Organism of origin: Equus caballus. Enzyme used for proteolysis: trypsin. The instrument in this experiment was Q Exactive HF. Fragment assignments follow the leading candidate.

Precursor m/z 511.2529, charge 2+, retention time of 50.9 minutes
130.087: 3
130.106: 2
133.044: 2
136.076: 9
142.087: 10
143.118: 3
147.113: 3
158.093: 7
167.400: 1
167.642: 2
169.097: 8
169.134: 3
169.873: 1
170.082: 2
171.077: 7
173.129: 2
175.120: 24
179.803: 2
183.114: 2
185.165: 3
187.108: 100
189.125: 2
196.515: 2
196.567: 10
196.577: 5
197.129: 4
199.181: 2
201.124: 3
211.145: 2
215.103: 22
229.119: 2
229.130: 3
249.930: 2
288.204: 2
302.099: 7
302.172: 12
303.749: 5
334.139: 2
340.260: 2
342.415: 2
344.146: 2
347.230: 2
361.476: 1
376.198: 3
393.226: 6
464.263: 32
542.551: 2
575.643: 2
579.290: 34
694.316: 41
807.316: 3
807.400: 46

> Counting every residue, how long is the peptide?
9 residues long.

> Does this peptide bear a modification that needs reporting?
No, nothing to report.

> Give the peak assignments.
y1-NH3 (158.093); y1 (175.120); a2 (187.108); internal-ID-CO (201.124); b2 (215.103); internal-ID (229.119); y2-NH3 (229.130); internal-DDA (302.099); internal-DAF (334.139); internal-IDD (344.146); y3-NH3 (376.198); y3 (393.226); y4 (464.263); y5 (579.290); y6 (694.316); y7 (807.400)

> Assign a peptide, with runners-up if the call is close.
DVIDDAFAR
Conf.: 99%
Alternative assignments: none in contention

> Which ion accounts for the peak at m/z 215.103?
The m/z 215.103 peak is b2, meaning the first 2 residues (DV), charge 1+.

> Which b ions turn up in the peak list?
b2.